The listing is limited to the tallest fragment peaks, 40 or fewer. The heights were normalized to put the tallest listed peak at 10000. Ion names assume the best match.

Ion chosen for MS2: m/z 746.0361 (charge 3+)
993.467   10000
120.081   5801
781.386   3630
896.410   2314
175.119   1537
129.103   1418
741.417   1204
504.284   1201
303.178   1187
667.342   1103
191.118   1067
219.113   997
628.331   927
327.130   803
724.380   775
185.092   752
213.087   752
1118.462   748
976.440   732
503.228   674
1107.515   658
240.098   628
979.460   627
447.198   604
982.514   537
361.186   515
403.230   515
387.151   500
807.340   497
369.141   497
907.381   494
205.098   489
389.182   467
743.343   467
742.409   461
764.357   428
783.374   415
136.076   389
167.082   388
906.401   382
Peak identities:
mz,ion
120.08,F immonium
136.08,Y immonium
167.08,int(PS-H2O)
175.12,y1
185.09,int(PS)
205.10,int(GF)
213.09,int(PD)
327.13,int(NPD)
369.14,int(EQE-H2O)
387.15,int(EQE)
389.18,int(PSGF)
403.23,y3
503.23,int(PSGFN)
504.28,y4
628.33,b5
667.34,y5
741.42,b6
764.36,y6-NH3
781.39,y6
896.41,y7
976.44,y8-NH3
982.51,b9
993.47,y8
1107.52,y9
Sequences that fit: {"LKEQEIPSGFNPDNYTVER": "98%"}
Formula: C98H150N26O34 | Calculated mass: 2235.0808 Da | Precursor mass error: +2.5 ppm | Intensity explained: 76% | Protein match: Protease 2 (ptrB, S5ZKZ4) | Position in protein: 439-457 | Observed mass: 2235.086 Da

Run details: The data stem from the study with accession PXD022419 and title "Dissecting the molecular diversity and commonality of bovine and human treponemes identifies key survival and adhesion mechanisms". The sample: organism: Treponema pedis; material: cell pellet. Cleavage enzyme: trypsin. Data acquired on Q Exactive.